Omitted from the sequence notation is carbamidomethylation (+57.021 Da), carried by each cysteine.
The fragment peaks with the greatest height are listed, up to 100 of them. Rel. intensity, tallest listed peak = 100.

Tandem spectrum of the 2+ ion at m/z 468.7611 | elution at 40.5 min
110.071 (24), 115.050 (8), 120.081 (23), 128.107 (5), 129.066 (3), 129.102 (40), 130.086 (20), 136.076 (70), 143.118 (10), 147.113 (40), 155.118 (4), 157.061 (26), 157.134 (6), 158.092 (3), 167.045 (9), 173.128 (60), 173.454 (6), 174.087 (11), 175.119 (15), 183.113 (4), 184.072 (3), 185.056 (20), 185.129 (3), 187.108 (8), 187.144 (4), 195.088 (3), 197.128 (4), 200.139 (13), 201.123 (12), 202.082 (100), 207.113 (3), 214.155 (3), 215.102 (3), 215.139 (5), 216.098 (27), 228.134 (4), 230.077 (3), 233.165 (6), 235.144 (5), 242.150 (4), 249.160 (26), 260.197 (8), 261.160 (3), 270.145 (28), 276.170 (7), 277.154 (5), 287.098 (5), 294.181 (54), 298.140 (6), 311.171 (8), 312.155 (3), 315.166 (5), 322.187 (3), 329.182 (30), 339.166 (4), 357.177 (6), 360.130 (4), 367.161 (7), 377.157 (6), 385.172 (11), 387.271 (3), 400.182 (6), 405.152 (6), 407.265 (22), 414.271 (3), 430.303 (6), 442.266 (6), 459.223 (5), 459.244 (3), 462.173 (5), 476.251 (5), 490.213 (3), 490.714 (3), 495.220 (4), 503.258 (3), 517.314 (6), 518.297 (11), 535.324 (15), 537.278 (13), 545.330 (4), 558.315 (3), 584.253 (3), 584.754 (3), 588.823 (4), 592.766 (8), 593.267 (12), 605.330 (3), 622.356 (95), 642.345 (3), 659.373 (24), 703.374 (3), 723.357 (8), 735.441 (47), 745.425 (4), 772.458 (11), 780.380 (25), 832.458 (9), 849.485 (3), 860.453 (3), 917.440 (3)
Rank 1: SNISQIFK (prob. 0.99)
Mods: none; Elemental formula: C42H69N11O13; Monoisotopic mass: 935.5076 Da; Share of listed intensity explained: 59%; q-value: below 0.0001; Protein: Uncharacterized protein (SMUL_1876, A0AA86ALW7); Location: 39-46; Protein's organism: Sulfurospirillum multivorans; Stretches of unproven order: none
Explained peaks: 120.081 -> imm(F) | 129.102 -> y1-18 | 130.086 -> y1-17 | 147.113 -> y1 | 173.128 -> internal IS-28 | 174.087 -> a2 | 183.113 -> internal IS-18 | 184.072 -> b2-18 | 185.056 -> b2-17 | 200.139 -> internal NI-28 | 201.123 -> internal IS | 202.082 -> b2 | 214.155 -> internal QI-28 | 216.098 -> internal SQ | 228.134 -> internal NI | 233.165 -> internal IF-28 | 242.150 -> internal QI | 261.160 -> internal IF | 276.170 -> y2-18 | 277.154 -> y2-17 | 294.181 -> y2 | 298.140 -> b3-17 | 311.171 -> internal ISQ-18 | 315.166 -> b3 | 329.182 -> internal ISQ | 385.172 -> b4-17 | 407.265 -> y3 | 442.266 -> internal ISQI | 476.251 -> internal SQIF | 517.314 -> y4-18 | 518.297 -> y4-17 | 535.324 -> y4 | 605.330 -> y5-17 | 622.356 -> y5 | 735.441 -> y6 | 832.458 -> y7-17 | 849.485 -> y7

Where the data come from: The study's record names Sulfurospirillum multivorans and Sulfurospirillum cavolei NBRC 109482. The sample: material: cells; extract: crude extract, short SDS gel cleanup. Cleavage enzyme: trypsin. These are HCD spectra acquired on Orbitrap Fusion.